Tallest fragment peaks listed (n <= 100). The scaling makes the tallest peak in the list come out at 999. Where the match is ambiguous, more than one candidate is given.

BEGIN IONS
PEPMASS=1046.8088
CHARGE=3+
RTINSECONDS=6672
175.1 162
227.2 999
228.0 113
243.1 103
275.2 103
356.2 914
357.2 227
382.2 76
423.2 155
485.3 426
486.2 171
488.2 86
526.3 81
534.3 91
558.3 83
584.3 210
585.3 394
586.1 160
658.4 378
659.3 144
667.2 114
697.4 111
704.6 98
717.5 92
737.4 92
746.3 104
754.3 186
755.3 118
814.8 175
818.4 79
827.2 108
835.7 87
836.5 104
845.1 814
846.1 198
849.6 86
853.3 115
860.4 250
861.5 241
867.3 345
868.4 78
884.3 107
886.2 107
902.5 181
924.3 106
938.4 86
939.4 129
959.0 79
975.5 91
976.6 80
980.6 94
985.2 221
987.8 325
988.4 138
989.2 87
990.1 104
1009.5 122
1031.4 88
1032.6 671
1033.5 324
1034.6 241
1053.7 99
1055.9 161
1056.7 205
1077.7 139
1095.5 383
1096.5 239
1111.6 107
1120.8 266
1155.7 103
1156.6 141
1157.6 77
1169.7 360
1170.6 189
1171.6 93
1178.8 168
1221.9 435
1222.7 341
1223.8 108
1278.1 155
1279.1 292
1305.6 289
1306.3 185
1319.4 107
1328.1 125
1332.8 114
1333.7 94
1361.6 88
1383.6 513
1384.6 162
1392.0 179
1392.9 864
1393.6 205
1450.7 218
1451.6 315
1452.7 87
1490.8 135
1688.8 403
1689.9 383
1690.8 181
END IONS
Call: no confident match
Neutral mass: 3137.405 Da

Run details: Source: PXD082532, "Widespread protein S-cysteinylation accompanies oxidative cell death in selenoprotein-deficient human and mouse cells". Species in the dataset: Homo sapiens and Mus musculus. Sample conditions: extract: in-gel tryptic digest. Proteolysis: trypsin. The measurements used Orbitrap Fusion Lumos as the mass spectrometer and HCD for fragmentation. Expect fragment mass errors of up to 0.5 m/z.